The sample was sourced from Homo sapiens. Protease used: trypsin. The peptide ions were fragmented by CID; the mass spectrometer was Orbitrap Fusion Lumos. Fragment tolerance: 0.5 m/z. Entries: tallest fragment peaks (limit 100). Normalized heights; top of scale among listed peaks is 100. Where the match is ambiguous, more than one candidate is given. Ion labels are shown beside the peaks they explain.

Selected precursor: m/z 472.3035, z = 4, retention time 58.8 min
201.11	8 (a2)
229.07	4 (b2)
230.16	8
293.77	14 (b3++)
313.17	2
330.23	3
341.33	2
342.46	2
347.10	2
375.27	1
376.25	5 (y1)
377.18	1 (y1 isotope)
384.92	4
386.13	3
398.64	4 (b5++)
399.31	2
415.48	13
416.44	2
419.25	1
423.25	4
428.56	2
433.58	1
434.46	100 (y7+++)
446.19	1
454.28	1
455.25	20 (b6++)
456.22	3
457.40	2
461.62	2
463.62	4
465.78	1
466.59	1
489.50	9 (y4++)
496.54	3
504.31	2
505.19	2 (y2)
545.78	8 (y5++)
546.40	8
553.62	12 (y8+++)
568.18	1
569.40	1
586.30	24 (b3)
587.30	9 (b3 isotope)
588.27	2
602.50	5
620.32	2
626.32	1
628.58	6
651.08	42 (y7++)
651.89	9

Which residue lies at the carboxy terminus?
It is lysine (K).

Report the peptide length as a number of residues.
Residues: 10.

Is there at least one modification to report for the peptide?
Reportable modification: yes; a TMT 6/10/11-plex tag on K3, a TMT 6/10/11-plex tag on K7 and a TMT 6/10/11-plex tag on K10.

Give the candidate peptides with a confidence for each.
* DIK[TMT6plex]PIIK[TMT6plex]DEK[TMT6plex] 0.99

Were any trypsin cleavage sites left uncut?
Yes, 1: after K7.

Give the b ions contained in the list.
b2, b3, b5 and b6.

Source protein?
Scaffold attachment factor B2 (SAFB2, Q14151), residues 389 to 398.